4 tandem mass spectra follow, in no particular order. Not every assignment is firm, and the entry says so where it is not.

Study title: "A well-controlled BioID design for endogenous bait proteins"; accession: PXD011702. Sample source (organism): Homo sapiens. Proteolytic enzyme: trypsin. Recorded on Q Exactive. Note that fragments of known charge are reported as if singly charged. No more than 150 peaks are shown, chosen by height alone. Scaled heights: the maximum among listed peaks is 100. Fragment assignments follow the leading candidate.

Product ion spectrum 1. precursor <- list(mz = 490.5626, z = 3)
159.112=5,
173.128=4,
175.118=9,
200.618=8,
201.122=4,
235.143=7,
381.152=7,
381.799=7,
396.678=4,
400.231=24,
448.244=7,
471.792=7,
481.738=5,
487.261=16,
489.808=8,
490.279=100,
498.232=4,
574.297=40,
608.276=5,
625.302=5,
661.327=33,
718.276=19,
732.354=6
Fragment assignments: 175.12 [y1], 200.62 [y3^2], 201.12 [y3^2 iso1], 381.15 [b3], 400.23 [y3], 487.26 [y4], 574.30 [y5], 608.28 [b5], 661.33 [y6]
Possible sequences:
  DQHLNNSSSSPQR (confidence 0.99)
Bond coverage: 7 of 12 | Protein match: Pericentriolar material 1 protein (PCM1, Q15154) | Protein positions: 422-434 | Species: Homo sapiens | Measured neutral mass: 1468.666 Da

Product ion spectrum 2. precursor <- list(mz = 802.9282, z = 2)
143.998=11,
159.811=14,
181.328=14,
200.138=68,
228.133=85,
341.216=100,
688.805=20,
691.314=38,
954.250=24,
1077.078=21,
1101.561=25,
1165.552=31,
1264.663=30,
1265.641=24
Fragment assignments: 200.14 [a2], 228.13 [b2], 341.22 [b3], 691.31 [y6], 1101.56 [y10-CH4SO], 1165.55 [y10]
Possible sequences:
  NLLVTM(ox)LIDQLCGR (confidence 0.90)
Bond coverage: 4 of 13 | Protein match: Acetyl-CoA carboxylase 1 (ACACA, Q13085) | Protein positions: 1038-1051 | Species: Homo sapiens | Measured neutral mass: 1603.842 Da

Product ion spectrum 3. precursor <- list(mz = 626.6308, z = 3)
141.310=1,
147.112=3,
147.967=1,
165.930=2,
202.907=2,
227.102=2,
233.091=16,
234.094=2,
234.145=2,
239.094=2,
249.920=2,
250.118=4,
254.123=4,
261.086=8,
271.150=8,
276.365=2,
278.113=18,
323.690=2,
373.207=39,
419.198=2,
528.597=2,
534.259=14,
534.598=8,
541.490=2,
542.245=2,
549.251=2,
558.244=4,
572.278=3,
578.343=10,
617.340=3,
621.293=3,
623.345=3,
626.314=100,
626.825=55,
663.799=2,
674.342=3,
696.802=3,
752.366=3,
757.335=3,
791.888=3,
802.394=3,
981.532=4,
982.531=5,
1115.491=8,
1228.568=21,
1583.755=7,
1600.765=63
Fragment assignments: 147.11 [y1], 227.10 [internal PE], 250.12 [a2], 261.09 [b2-NH3], 278.11 [b2], 373.21 [y3], 534.26 [y14^3], 534.60 [y14^3 iso1], 572.28 [y15^3], 623.35 [y5], 696.80 [b12^2], 752.37 [y13^2], 791.89 [y14-H2O^2], 1600.77 [y14]
Possible sequences:
  YNPTSHHTTTDHIPEK (confidence 0.90)
Bond coverage: 7 of 15 | Protein match: Inhibitor of growth protein 3 (ING3, Q9NXR8) | Protein positions: 149-164 | Species: Homo sapiens | Measured neutral mass: 1876.871 Da

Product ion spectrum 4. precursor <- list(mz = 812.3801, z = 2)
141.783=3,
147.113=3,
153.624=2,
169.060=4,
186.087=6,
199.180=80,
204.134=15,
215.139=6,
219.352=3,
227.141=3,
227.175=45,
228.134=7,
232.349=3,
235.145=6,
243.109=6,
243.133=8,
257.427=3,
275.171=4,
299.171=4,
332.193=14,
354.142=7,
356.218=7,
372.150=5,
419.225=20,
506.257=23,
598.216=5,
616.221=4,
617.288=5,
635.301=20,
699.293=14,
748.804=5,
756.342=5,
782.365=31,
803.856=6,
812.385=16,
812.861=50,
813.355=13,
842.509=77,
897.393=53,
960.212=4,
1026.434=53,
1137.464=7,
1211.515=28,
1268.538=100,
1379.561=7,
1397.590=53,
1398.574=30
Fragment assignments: -
Possible sequences: not identified
Measured neutral mass: 1622.746 Da